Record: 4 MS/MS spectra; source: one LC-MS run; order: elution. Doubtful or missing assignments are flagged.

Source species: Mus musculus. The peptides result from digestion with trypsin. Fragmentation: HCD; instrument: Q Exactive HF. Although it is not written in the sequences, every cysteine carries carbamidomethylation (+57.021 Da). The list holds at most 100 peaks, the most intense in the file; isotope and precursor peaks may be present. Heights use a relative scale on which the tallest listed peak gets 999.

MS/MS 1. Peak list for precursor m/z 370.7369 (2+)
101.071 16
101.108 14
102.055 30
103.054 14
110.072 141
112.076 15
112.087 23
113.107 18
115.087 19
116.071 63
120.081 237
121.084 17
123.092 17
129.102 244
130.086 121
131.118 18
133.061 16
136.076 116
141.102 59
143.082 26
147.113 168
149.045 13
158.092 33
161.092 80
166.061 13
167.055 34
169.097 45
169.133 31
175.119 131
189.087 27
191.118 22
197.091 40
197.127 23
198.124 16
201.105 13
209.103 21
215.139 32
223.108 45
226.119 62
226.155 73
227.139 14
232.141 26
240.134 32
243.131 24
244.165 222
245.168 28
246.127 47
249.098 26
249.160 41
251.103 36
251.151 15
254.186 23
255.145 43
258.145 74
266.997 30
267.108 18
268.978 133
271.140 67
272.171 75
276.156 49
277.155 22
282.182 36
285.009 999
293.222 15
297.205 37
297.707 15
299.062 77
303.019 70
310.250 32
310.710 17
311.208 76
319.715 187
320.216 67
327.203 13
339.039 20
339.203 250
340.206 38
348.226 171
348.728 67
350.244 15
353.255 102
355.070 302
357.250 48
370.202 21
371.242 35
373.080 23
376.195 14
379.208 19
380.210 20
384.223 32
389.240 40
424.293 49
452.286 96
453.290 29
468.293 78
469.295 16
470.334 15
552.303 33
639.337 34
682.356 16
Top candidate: SKPALPK - 0.35; or KAPSLPK - 0.20
Another sequence also explains some of the peaks.
Interpreted peaks under the best match: 101.108 = imm. K | 129.102 = y(1)-18 | 130.086 = y(1)-17 | 147.113 = y(1) | 198.124 = b(2)-18 | 226.155 = y(2)-18 | 227.139 = y(2)-17 | 244.165 = y(2) | 245.168 = y(2) M+1 | 249.160 = b(5)^2 | 357.250 = y(3) | 384.223 = b(4)

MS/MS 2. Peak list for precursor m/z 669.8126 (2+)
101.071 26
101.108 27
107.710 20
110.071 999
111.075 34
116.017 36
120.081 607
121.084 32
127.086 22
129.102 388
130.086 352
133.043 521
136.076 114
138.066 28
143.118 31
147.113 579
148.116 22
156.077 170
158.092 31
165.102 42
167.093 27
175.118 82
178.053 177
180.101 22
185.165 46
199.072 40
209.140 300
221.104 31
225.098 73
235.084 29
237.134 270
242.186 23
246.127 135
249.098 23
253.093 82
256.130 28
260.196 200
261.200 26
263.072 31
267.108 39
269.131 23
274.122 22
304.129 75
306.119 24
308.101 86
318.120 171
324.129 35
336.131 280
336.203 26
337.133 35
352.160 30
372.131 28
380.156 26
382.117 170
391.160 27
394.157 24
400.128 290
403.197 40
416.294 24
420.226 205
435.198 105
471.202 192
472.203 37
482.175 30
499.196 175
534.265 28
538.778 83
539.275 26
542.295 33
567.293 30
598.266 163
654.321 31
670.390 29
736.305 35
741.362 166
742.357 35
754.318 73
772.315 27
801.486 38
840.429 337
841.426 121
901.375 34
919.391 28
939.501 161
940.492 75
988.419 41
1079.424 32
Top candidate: M[Oxidation]DHVVSSFCIK - 0.99
Precursor error: -0.1 ppm | Protein's organism: Mus musculus
Interpreted peaks: 101.108 = imm. K | 110.071 = imm. H | 111.075 = imm. H M+1 | 120.081 = imm. F | 121.084 = imm. F M+1 | 129.102 = y(1)-18 | 130.086 = y(1)-17 | 133.043 = imm. C(cam) | 147.113 = y(1) | 148.116 = y(1) M+1 | 199.072 = b(2)-64 | 209.140 = int. HV-28 | 225.098 = int. DH-28 | 237.134 = int. HV | 242.186 = y(2)-18 | 246.127 = int. CI-28 | 253.093 = int. DH | 260.196 = y(2) | 261.200 = y(2) M+1 | 263.072 = b(2) | 274.122 = int. CI | 336.131 = b(3)-64 | 336.203 = int. HVV | 337.133 = b(3)-64 M+1 | 352.160 = int. DHV | 372.131 = a(3) | 382.117 = b(3)-18 | 400.128 = b(3) | 403.197 = y(3)-17 | 420.226 = y(3) | 435.198 = b(4)-64 | 471.202 = a(4) | 472.203 = a(4) M+1 | 499.196 = b(4) | 534.265 = b(5)-64 | 538.778 = y(9)^2 | 539.275 = y(9)^2 M+1 | 567.293 = y(4) | 598.266 = b(5) | 654.321 = y(5) | 741.362 = y(6) | 754.318 = b(7)-18 | 772.315 = b(7) | 840.429 = y(7) | 841.426 = y(7) M+1 | 901.375 = b(8)-18 | 919.391 = b(8) | 939.501 = y(8) | 1079.424 = b(9)

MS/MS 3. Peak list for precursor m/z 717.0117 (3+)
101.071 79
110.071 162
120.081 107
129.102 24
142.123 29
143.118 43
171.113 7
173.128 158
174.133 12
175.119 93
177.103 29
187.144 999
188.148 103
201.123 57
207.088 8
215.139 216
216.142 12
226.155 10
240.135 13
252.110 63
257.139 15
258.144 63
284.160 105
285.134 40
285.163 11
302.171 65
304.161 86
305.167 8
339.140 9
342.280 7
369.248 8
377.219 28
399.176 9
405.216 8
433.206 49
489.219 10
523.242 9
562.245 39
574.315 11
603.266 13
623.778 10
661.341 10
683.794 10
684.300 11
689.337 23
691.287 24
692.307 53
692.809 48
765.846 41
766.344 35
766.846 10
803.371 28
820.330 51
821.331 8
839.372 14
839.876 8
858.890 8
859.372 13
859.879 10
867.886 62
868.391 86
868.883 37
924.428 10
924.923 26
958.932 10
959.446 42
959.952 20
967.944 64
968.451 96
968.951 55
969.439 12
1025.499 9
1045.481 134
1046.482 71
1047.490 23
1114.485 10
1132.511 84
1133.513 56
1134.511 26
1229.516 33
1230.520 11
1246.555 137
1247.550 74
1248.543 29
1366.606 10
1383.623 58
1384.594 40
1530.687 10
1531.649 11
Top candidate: TLSLGFFHNSPKEEEEER - 0.99
Precursor error: +0.4 ppm | Protein's organism: Mus musculus
Interpreted peaks: 110.071 = imm. H | 120.081 = imm. F | 143.118 = int. LG-28 | 171.113 = int. LG | 173.128 = int. LS-28 | 174.133 = int. LS-28 M+1 | 175.119 = y(1) | 187.144 = a(2) | 188.148 = a(2) M+1 | 201.123 = int. LS | 215.139 = b(2) | 216.142 = b(2) M+1 | 226.155 = int. PK | 240.135 = int. KE-18 | 252.110 = int. HN | 257.139 = int. FH-28 | 258.144 = int. KE | 284.160 = b(3)-18 | 285.134 = int. FH | 285.163 = b(3)-18 M+1 | 302.171 = b(3) | 304.161 = y(2) | 305.167 = y(2) M+1 | 339.140 = int. HNS | 399.176 = int. FHN | 405.216 = int. SLGF | 433.206 = y(3) | 523.242 = y(8)^2 | 562.245 = y(4) | 623.778 = y(10)^2 | 683.794 = y(11)-17^2 | 684.300 = y(11)-17^2 M+1 | 691.287 = y(5) | 692.307 = y(11)^2 | 692.809 = y(11)^2 M+1 | 765.846 = y(12)^2 | 766.344 = y(12)^2 M+1 | 766.846 = y(12)^2 M+2 | 820.330 = y(6) | 821.331 = y(6) M+1 | 839.372 = y(13)^2 | 839.876 = y(13)^2 M+1 | 858.890 = y(14)-18^2 | 859.372 = y(14)-17^2 | 859.879 = y(14)-17^2 M+1 | 867.886 = y(14)^2 | 868.391 = y(14)^2 M+1 | 924.428 = y(15)^2 | 958.932 = y(16)-18^2 | 959.446 = y(16)-17^2 | 959.952 = y(16)-17^2 M+1 | 967.944 = y(16)^2 | 968.451 = y(16)^2 M+1 | 968.951 = y(16)^2 M+2 | 1045.481 = y(8) | 1046.482 = y(8) M+1 | 1047.490 = y(8) M+2 | 1114.485 = y(9)-18 | 1132.511 = y(9) | 1133.513 = y(9) M+1 | 1134.511 = y(9) M+2 | 1229.516 = y(10)-17 | 1230.520 = y(10)-17 M+1 | 1246.555 = y(10) | 1247.550 = y(10) M+1 | 1248.543 = y(10) M+2 | 1366.606 = y(11)-17 | 1383.623 = y(11) | 1530.687 = y(12)

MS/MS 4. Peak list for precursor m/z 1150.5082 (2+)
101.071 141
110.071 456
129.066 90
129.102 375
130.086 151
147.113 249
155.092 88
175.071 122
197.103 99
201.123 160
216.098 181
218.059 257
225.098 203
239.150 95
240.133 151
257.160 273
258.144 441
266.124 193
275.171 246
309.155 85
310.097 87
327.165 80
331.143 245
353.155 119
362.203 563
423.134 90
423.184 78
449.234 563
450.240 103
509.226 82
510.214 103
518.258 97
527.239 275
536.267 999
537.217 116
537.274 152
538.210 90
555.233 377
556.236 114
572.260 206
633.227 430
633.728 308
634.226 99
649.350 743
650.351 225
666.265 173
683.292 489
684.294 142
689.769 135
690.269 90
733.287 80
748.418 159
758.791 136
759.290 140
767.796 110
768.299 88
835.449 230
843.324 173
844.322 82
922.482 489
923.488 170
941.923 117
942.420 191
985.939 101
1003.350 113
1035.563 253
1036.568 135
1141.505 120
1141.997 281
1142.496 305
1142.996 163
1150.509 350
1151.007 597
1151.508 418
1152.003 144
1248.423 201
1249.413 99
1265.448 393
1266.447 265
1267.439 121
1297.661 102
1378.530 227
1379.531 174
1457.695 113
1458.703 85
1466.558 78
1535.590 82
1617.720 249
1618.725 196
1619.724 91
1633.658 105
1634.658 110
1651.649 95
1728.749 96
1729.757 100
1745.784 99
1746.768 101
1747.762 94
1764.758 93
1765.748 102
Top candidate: CGLSHQCCFDISSVLSSSQK - 0.99
Precursor error: -0.6 ppm | Protein's organism: Mus musculus
Interpreted peaks: 101.071 = imm. Q | 110.071 = imm. H | 129.102 = y(1)-18 | 130.086 = y(1)-17 | 147.113 = y(1) | 175.071 = int. SS | 197.103 = int. SH-28 | 201.123 = int. LS | 216.098 = int. SQ | 218.059 = b(2) | 225.098 = int. SH | 257.160 = y(2)-18 | 258.144 = y(2)-17 | 266.124 = int. HQ | 275.171 = y(2) | 331.143 = b(3) | 353.155 = int. SHQ | 362.203 = y(3) | 423.134 = int. CFD | 449.234 = y(4) | 450.240 = y(4) M+1 | 518.258 = y(5)-18 | 527.239 = a(5) | 536.267 = y(5) | 537.274 = y(5) M+1 | 555.233 = b(5) | 556.236 = b(5) M+1 | 633.227 = b(10)^2 | 633.728 = b(10)^2 M+1 | 634.226 = b(10)^2 M+2 | 649.350 = y(6) | 650.351 = y(6) M+1 | 666.265 = b(6)-17 | 683.292 = b(6) | 684.294 = b(6) M+1 | 689.769 = b(11)^2 | 690.269 = b(11)^2 M+1 | 733.287 = b(12)^2 | 748.418 = y(7) | 767.796 = b(13)-18^2 | 768.299 = b(13)-18^2 M+1 | 835.449 = y(8) | 843.324 = b(7) | 844.322 = b(7) M+1 | 922.482 = y(9) | 923.488 = y(9) M+1 | 941.923 = y(16)^2 | 942.420 = y(16)^2 M+1 | 1003.350 = b(8) | 1035.563 = y(10) | 1036.568 = y(10) M+1 | 1141.505 = prec-18^2 | 1141.997 = prec-17^2 | 1142.496 = prec-17^2 M+1 | 1142.996 = prec-17^2 M+2 | 1150.509 = prec^2 | 1151.007 = prec^2 M+1 | 1151.508 = prec^2 M+2 | 1152.003 = prec^2 M+3 | 1248.423 = b(10)-17 | 1265.448 = b(10) | 1266.447 = b(10) M+1 | 1297.661 = y(12) | 1378.530 = b(11) | 1379.531 = b(11) M+1 | 1457.695 = y(13) | 1458.703 = y(13) M+1 | 1617.720 = y(14) | 1618.725 = y(14) M+1 | 1619.724 = y(14) M+2 | 1633.658 = b(14)-18 | 1634.658 = b(14)-18 M+1 | 1651.649 = b(14) | 1728.749 = y(15)-17 | 1729.757 = y(15)-17 M+1 | 1745.784 = y(15) | 1764.758 = b(15) | 1765.748 = b(15) M+1